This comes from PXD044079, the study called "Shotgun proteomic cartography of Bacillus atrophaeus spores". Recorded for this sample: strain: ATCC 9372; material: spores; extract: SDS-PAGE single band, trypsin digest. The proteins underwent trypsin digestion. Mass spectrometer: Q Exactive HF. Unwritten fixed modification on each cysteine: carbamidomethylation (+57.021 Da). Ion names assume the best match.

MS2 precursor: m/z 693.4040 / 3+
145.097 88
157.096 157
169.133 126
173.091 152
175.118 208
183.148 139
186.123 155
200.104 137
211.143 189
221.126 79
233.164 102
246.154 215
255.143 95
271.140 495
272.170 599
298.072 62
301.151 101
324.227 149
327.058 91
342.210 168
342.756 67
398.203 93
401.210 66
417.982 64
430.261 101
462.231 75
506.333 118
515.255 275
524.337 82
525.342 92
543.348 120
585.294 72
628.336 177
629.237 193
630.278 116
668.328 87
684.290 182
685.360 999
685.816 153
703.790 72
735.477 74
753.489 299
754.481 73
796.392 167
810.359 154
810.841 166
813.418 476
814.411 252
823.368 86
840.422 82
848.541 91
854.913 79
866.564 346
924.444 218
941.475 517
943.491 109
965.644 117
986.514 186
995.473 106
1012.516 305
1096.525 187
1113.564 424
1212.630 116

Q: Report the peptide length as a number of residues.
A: 19 residues.

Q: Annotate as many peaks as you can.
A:
175.118	y1 +R
272.170	y2 +P
401.210	y3 +E
515.255	y4 +N
628.336	y5 +L
685.360	y6 +G
813.418	y7 +Q
941.475	y8 +Q
1012.516	y9 +A
1113.564	y10 +T
1212.630	y11 +V
430.261	b4
543.348	b5 +L
753.489	b7 +PL
866.564	b8 +L
965.644	b9 +V
255.143	y2-NH3
668.328	y6-NH3
796.392	y7-NH3
398.203	y7-H2O^2+
924.444	y8-NH3
462.231	y8-H2O^2+
995.473	y9-NH3
1096.525	y10-NH3
525.342	b5-H2O
735.477	b7-H2O
145.097	int. TA-CO
173.091	int. TA
183.148	int. LP-CO
200.104	int. AQ
211.143	int. LP
301.151	int. TAQ
324.227	int. LPL

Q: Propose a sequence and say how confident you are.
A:
#1 IKTSLPLLVTAQQGLNEPR, 99%

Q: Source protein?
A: Electron transfer flavoprotein subunit beta (BATR1942_12025, A0ABM5LZL8), residues 166 to 184.

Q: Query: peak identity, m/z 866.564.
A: m/z 866.564 is due to b8, that is, the first 8 residues (IKTSLPLL), charge 1+.

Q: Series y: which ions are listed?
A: y1, y2, y3, y4, y5, y6, y7, y8, y9, y10 and y11.

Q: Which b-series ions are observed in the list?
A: b4, b5, b7, b8 and b9.